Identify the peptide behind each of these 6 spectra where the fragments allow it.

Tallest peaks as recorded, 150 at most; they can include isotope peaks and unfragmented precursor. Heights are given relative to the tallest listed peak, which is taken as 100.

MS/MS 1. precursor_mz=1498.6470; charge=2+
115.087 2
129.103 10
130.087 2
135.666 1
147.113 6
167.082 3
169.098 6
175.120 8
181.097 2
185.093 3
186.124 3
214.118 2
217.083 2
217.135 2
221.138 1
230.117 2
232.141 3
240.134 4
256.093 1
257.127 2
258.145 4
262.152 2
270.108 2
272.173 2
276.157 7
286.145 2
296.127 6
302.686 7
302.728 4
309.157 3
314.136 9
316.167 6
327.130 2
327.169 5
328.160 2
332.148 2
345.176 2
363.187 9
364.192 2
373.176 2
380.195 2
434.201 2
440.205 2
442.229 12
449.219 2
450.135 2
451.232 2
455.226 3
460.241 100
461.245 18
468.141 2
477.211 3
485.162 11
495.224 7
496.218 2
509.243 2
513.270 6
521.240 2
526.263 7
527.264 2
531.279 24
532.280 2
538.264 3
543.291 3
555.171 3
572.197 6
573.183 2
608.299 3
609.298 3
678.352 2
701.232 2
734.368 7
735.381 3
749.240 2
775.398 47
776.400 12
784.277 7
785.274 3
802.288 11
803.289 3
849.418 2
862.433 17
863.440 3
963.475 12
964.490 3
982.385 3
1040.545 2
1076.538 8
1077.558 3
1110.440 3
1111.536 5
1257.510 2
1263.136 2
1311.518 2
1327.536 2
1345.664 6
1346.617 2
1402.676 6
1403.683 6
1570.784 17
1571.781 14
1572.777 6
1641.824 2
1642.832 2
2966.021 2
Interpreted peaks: {"129.10": "y1-H2O+", "130.09": "y1-NH3+", "147.11": "y1+", "167.08": "int(SP-H2O)", "169.10": "int(AP)", "185.09": "int(SP)", "217.08": "int(SE)", "240.13": "int(APA)", "256.09": "b3-H2O+", "257.13": "int(QQ)", "258.15": "y2-H2O+", "270.11": "int(PGD)", "276.16": "y2+", "296.13": "int(PSE-H2O)", "309.16": "int(PTQ-H2O)", "314.14": "int(PSE)", "316.17": "int(PFA)", "327.13": "int(GPGD)", "327.17": "int(PTQ)", "328.16": "int(QQA)", "345.18": "y3-H2O+", "363.19": "y3+", "364.19": "y3+ iso1", "380.20": "int(PAGPG)", "442.23": "y4-H2O+", "455.23": "int(PTQQ)", "460.24": "y4+", "461.25": "y4+ iso1", "485.16": "b5-H2O+", "495.22": "int(PAGPGD)", "513.27": "y5-H2O+", "526.26": "int(PTQQA)", "527.26": "int(PTQQA) iso1", "531.28": "y5+", "532.28": "y5+ iso1", "572.20": "b6-H2O+", "573.18": "b6-NH3+", "678.35": "y6+", "701.23": "b7-H2O+", "775.40": "y7+", "776.40": "y7+ iso1", "802.29": "b8-H3PO4+", "803.29": "b8-H3PO4+ iso1", "862.43": "y8+", "863.44": "y8+ iso1", "963.48": "y9+", "1327.54": "b13-H3PO4+", "1345.66": "y13+", "1402.68": "y14+", "1403.68": "y14+ iso1", "1570.78": "y16+", "1571.78": "y16+ iso1", "1572.78": "y16+ iso2", "1641.82": "y17+", "1642.83": "y17+ iso1"}
Peptide: EGSNDSET[Phospho]PTQQAPAGPGDITSPFAPSEK as its M+1 isotope, probability 0.70; else EGSNDSETPT[Phospho]QQAPAGPGDITSPFAPSEK as its M+1 isotope, probability 0.15; else EGSNDS[Phospho]ETPTQQAPAGPGDITSPFAPSEK as its M+1 isotope, probability 0.10; else EGS[Phospho]NDSETPTQQAPAGPGDITSPFAPSEK as its M+1 isotope, probability 0.05
The site of the modification is ambiguous.
Taxon: Neurospora crassa

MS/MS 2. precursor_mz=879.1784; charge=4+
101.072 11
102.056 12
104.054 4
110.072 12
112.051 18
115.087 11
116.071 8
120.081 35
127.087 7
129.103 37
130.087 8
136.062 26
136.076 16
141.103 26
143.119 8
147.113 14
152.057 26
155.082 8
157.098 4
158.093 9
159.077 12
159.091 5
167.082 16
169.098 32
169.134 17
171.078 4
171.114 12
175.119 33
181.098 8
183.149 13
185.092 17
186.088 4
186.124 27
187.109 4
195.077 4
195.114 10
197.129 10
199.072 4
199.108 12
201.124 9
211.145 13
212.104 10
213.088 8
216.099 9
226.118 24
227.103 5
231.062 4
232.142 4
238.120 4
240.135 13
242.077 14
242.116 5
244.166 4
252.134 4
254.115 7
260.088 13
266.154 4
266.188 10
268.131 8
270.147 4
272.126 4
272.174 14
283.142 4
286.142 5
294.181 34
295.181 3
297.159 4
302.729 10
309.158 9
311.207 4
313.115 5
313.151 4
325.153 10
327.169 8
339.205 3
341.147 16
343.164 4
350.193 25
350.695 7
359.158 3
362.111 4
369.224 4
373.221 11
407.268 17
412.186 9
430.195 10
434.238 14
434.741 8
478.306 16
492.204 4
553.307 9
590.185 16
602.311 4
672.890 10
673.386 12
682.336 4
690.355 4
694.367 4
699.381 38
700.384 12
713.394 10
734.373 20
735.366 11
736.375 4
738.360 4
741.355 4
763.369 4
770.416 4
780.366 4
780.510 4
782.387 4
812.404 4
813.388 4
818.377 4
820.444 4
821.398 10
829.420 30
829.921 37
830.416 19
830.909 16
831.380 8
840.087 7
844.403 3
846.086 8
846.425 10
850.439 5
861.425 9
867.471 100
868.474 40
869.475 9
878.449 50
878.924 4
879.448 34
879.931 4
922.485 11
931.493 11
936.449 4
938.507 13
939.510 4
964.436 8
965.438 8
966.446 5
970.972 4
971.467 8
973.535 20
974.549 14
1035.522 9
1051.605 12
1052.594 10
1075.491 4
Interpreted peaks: {"101.07": "Q immonium", "102.06": "E immonium", "120.08": "F immonium", "158.09": "y1-NH3+", "175.12": "y1+", "240.14": "int(APA)", "242.08": "b3-H2O+", "252.13": "int(APT-H2O)", "254.12": "int(PSS-H2O)", "260.09": "b3+", "270.15": "int(APT)", "272.13": "int(PSS)", "294.18": "int(PPV)", "295.18": "int(PPV) iso1", "309.16": "int(TPQ-H2O)", "313.15": "int(QPS)", "327.17": "int(TPQ)", "341.15": "b4-H2O+", "343.16": "int(PSSA)", "350.19": "y6++", "350.70": "y6++ iso1", "359.16": "b4+", "373.22": "y3+", "407.27": "int(PPVL)", "412.19": "b5-H2O+", "430.20": "b5+", "434.24": "y8++", "434.74": "y8++ iso1", "478.31": "int(PPVLA)", "672.89": "y13++", "673.39": "y13++ iso1", "699.38": "y6+", "700.38": "y6+ iso1", "770.42": "y7+", "850.44": "y8-NH3+", "867.47": "y8+", "868.47": "y8+ iso1", "869.48": "y8+ iso2", "938.51": "y9+", "939.51": "y9+ iso1", "1051.61": "y10+"}
Peptide: DGSVAPS[Phospho]TITNFTETPQPSSAPPVLAPAPTQPTR as its M+1 isotope, probability 0.25; else DGSVAPSTITNFTET[Phospho]PQPSSAPPVLAPAPTQPTR as its M+1 isotope, probability 0.20; else DGSVAPST[Phospho]ITNFTETPQPSSAPPVLAPAPTQPTR as its M+1 isotope, probability 0.15; else DGSVAPSTIT[Phospho]NFTETPQPSSAPPVLAPAPTQPTR as its M+1 isotope, probability 0.15
The site of the modification is ambiguous.

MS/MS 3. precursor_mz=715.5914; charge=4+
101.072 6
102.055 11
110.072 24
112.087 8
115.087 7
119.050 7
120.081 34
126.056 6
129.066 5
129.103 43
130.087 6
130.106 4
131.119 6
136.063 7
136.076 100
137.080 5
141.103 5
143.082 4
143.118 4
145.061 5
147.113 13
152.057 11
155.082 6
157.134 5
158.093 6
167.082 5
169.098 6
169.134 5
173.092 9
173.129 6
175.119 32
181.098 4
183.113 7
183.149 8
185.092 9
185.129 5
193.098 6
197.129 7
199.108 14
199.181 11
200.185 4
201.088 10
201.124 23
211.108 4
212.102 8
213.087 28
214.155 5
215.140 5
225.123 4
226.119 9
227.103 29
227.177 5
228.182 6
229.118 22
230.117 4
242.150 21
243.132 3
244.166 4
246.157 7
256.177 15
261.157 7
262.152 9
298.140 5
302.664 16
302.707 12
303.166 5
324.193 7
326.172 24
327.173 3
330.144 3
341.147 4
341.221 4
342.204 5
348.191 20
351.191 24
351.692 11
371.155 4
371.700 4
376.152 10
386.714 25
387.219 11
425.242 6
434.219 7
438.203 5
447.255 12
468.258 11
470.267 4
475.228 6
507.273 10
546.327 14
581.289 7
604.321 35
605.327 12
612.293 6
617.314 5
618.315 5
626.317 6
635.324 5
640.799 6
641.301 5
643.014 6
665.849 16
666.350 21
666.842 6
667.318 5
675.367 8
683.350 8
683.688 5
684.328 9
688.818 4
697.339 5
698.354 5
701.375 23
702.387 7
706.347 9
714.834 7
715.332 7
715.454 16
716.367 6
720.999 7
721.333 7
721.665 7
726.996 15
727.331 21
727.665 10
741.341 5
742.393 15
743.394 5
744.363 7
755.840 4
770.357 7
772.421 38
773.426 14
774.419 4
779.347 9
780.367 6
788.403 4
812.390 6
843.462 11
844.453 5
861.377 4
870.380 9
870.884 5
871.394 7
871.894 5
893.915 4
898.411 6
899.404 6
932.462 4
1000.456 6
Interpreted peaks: {"101.07": "Q immonium", "102.06": "E immonium", "110.07": "H immonium", "112.09": "R-NH3 immonium", "120.08": "F immonium", "158.09": "y1-NH3+", "173.09": "a2+", "175.12": "y1+", "201.09": "b2+", "302.66": "y6++", "303.17": "y6++ iso1", "351.19": "y7++", "351.69": "y7++ iso1", "371.16": "b4-H2O+", "507.27": "y5+", "604.32": "y6+", "605.33": "y6+ iso1", "618.32": "b12-H2O++", "701.38": "y7+", "744.36": "b14++", "893.92": "y18-H2O++"}
Peptide: AESTVSGQRHSISFTSGLSGS[Phospho]PPGAGFR as its M+2 isotope, probability 0.15; else AES[Phospho]TVSGQRHSISFTSGLSGSPPGAGFR as its M+2 isotope, probability 0.10; else AESTVSGQRHSISFTSGLS[Phospho]GSPPGAGFR as its M+2 isotope, probability 0.10; else AEST[Phospho]VSGQRHSISFTSGLSGSPPGAGFR as its M+2 isotope, probability 0.05
The site of the modification is ambiguous.

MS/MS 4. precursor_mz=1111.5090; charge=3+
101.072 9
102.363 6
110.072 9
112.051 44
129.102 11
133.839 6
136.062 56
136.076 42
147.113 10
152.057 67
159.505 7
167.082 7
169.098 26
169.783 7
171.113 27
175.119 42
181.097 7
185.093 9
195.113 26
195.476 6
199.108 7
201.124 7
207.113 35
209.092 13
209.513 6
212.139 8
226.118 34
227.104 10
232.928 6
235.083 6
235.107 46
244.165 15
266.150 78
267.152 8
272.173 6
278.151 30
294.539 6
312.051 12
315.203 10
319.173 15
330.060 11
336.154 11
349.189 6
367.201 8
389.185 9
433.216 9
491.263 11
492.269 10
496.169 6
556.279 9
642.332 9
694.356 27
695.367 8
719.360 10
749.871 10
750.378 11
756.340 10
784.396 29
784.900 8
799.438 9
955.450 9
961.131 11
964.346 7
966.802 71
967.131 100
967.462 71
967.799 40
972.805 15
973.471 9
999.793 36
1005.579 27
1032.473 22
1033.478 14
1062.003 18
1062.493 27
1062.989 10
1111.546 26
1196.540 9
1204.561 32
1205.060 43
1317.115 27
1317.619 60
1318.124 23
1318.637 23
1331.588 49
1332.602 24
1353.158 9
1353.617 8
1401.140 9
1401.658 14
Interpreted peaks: {"101.07": "Q immonium", "136.08": "Y immonium", "175.12": "y1+", "207.11": "a2+", "235.11": "b2+", "266.15": "int(PPA)", "267.15": "int(PPA) iso1", "319.17": "y3+", "336.15": "b3+", "433.22": "b4+", "491.26": "int(PPAPQ)", "1032.47": "y10+", "1033.48": "y10+ iso1", "1062.00": "y21-H3PO4++", "1204.56": "y24-H3PO4++", "1205.06": "y24-H3PO4++ iso1", "1317.12": "y26-H3PO4++", "1317.62": "y26-H3PO4++ iso1", "1318.12": "y26-H3PO4++ iso2", "1318.64": "y26-H3PO4++ iso3", "1331.59": "y13+", "1332.60": "y13+ iso1", "1401.14": "b28-H3PO4++"}
Peptide: YATPPAPQPSTSRPPS[Phospho]GLDGQNPSQSAENGSR as its M+1 isotope, probability 0.40; else YATPPAPQPSTS[Phospho]RPPSGLDGQNPSQSAENGSR as its M+1 isotope, probability 0.35; else YATPPAPQPS[Phospho]TSRPPSGLDGQNPSQSAENGSR as its M+1 isotope, probability 0.05
The site of the modification is ambiguous.
Taxon: Neurospora crassa

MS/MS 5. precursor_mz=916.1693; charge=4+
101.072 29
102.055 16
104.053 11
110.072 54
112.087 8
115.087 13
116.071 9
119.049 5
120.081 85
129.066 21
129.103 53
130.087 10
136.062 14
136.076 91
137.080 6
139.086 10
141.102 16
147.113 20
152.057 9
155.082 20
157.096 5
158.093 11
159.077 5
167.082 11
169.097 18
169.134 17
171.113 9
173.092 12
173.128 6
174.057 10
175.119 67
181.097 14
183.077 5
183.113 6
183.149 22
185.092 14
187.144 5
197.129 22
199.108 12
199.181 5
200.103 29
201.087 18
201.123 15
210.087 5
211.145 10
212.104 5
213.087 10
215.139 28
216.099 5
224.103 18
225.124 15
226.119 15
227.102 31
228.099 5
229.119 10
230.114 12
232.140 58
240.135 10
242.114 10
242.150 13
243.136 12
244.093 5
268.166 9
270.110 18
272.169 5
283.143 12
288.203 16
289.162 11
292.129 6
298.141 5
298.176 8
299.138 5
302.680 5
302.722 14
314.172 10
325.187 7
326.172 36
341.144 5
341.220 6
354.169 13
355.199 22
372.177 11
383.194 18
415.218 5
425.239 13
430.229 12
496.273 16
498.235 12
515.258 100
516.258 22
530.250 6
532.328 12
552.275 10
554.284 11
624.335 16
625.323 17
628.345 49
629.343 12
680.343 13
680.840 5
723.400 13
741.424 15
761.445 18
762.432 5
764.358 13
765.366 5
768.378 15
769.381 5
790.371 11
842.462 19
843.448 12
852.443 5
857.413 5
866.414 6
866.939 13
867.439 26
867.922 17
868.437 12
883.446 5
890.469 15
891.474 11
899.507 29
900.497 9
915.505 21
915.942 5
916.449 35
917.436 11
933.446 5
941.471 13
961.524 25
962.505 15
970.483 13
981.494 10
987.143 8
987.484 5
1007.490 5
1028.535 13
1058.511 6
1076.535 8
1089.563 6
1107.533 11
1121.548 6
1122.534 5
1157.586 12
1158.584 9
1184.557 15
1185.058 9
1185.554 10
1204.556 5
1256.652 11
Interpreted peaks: {"101.07": "a2+", "110.07": "H immonium", "112.09": "R-NH3 immonium", "129.07": "b2+", "136.08": "Y immonium", "137.08": "Y immonium iso1", "158.09": "y1-NH3+", "175.12": "y1+", "200.10": "b3+", "212.10": "int(AAS-H2O)", "226.12": "int(APG)", "230.11": "int(AAS)", "240.14": "int(AAP)", "288.20": "y2+", "498.24": "b7-H2O+", "554.28": "y11++", "1089.56": "y11-H2O+", "1184.56": "y25++", "1185.06": "y25++ iso1", "1185.55": "y25++ iso2"}
Peptide: GAAASSAASS[Phospho]PVNAAPGHHGGGGYQAGGQHQGGGAPQSLR as its M+1 isotope, probability 0.30; else GAAASS[Phospho]AASSPVNAAPGHHGGGGYQAGGQHQGGGAPQSLR as its M+1 isotope, probability 0.10; else GAAASSAAS[Phospho]SPVNAAPGHHGGGGYQAGGQHQGGGAPQSLR as its M+1 isotope, probability 0.10; else GAAAS[Phospho]SAASSPVNAAPGHHGGGGYQAGGQHQGGGAPQSLR as its M+1 isotope, probability 0.10
The site of the modification is ambiguous.

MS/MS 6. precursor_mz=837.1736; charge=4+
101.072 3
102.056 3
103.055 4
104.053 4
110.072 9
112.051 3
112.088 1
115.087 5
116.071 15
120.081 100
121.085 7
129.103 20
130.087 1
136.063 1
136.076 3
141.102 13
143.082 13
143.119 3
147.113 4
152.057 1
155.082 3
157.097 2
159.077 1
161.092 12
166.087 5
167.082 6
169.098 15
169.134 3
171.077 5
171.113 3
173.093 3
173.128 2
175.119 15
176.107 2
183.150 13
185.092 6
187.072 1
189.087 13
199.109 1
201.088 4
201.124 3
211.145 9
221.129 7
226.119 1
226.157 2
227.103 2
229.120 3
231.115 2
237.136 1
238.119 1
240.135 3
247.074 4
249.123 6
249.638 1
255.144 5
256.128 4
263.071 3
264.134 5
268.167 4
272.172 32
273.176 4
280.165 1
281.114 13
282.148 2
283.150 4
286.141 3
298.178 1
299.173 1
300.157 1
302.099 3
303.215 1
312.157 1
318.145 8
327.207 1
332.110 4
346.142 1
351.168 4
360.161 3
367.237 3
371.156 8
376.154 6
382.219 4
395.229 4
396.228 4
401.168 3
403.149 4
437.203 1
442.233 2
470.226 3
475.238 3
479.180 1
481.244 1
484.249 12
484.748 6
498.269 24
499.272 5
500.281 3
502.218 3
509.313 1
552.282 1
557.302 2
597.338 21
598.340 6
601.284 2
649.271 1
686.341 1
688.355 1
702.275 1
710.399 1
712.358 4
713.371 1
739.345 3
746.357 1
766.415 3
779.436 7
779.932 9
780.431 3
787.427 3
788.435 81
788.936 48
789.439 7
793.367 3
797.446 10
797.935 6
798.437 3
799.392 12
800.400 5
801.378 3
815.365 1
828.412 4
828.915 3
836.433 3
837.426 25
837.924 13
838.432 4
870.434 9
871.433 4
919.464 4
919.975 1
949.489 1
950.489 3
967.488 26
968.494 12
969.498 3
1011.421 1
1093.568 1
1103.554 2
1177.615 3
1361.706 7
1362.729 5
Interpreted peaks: {"102.06": "E immonium", "112.09": "R-NH3 immonium", "120.08": "F immonium", "121.09": "F immonium iso1", "141.10": "int(PA-CO)", "143.12": "int(AV-CO)", "157.10": "int(PS-CO)", "159.08": "int(AS)", "161.09": "a2+", "167.08": "int(PS-H2O)", "169.10": "int(PA)", "171.08": "b2-H2O+", "171.11": "int(AV)", "173.09": "int(EA-CO)", "175.12": "y1+", "183.15": "int(IP-CO)", "185.09": "int(PS)", "187.07": "int(DA)", "189.09": "b2+", "199.11": "int(PT)", "201.09": "int(EA)", "201.12": "int(VE-CO)", "211.15": "int(IP)", "221.13": "int(TF-CO)", "227.10": "int(PE)", "229.12": "int(VE)", "231.12": "int(TF-H2O)", "238.12": "int(PAS-H2O)", "249.12": "int(TF)", "249.64": "y4++", "255.14": "y2-NH3+", "256.13": "int(PAS)", "272.17": "y2+", "273.18": "y2+ iso1", "280.17": "int(IPS-H2O)", "286.14": "int(DAV)", "298.18": "int(IPS)", "299.17": "y5++", "300.16": "int(VEA)", "302.10": "int(DDA)", "312.16": "int(DVP)", "318.15": "b3-H2O+", "332.11": "int(TDD)", "371.16": "int(PASD)", "395.23": "int(IPSP)", "401.17": "int(DDAV)", "403.15": "int(TDDA)", "437.20": "b4+", "470.23": "int(PASDV)", "475.24": "y9-H2O++", "479.18": "int(FTDD)", "481.24": "y4-NH3+", "484.25": "y9++", "484.75": "y9++ iso1", "498.27": "y4+", "499.27": "y4+ iso1", "597.34": "y5+", "598.34": "y5+ iso1", "712.36": "y6+", "799.39": "y7+", "800.40": "y7+ iso1", "870.43": "y8+", "871.43": "y8+ iso1", "949.49": "y9-H2O+", "950.49": "y9-H2O+ iso1", "967.49": "y9+", "968.49": "y9+ iso1", "969.50": "y9+ iso2", "1177.62": "y11+", "1361.71": "y13+"}
Peptide: STFTDDAVVEALKS[Phospho]PTKIPSPLPASDVPEPR as its M+1 isotope, probability 0.60; else STFTDDAVVEALKSPT[Phospho]KIPSPLPASDVPEPR as its M+1 isotope, probability 0.10; else STFT[Phospho]DDAVVEALKSPTKIPSPLPASDVPEPR as its M+1 isotope, probability 0.10
The site of the modification is ambiguous.

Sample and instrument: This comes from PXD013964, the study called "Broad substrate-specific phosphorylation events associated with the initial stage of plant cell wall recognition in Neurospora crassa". Species sampled: Neurospora crassa. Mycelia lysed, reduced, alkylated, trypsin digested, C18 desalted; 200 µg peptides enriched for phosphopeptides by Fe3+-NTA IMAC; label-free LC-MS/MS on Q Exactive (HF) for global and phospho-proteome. The protease here was trypsin.